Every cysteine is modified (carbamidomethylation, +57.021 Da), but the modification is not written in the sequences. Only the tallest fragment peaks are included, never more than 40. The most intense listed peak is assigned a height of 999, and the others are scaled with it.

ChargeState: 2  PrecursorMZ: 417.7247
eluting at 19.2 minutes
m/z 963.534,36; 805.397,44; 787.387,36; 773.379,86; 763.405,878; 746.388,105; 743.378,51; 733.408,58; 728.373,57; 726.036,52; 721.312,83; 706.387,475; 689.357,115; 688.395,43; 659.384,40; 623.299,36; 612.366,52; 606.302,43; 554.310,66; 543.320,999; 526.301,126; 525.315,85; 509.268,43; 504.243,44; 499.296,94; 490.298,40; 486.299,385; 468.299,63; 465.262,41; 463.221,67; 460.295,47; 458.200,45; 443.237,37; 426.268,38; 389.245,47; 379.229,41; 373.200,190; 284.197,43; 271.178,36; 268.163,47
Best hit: AGYGPTIR
Assignment confidence: 0.99
Chemical formula: C37H59N11O11 | Matched intensity: 70% | Bond coverage: 5 of 7
Fragment annotation:
m/z 963.534,36 = none; 805.397,44 = none; 787.387,36 = none; 773.379,86 = none; 763.405,878 = y7; 746.388,105 = y7-NH3; 743.378,51 = none; 733.408,58 = none; 728.373,57 = none; 726.036,52 = none; 721.312,83 = none; 706.387,475 = y6; 689.357,115 = y6-NH3; 688.395,43 = none; 659.384,40 = none; 623.299,36 = none; 612.366,52 = none; 606.302,43 = none; 554.310,66 = none; 543.320,999 = y5; 526.301,126 = y5-NH3; 525.315,85 = y5-H2O; 509.268,43 = none; 504.243,44 = none; 499.296,94 = none; 490.298,40 = none; 486.299,385 = y4; 468.299,63 = none; 465.262,41 = none; 463.221,67 = none; 460.295,47 = none; 458.200,45 = none; 443.237,37 = none; 426.268,38 = none; 389.245,47 = y3; 379.229,41 = none; 373.200,190 = y7-H2O^2; 284.197,43 = none; 271.178,36 = y2-NH3; 268.163,47 = none

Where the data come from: Protease: trypsin. Recorded on timsTOF Pro.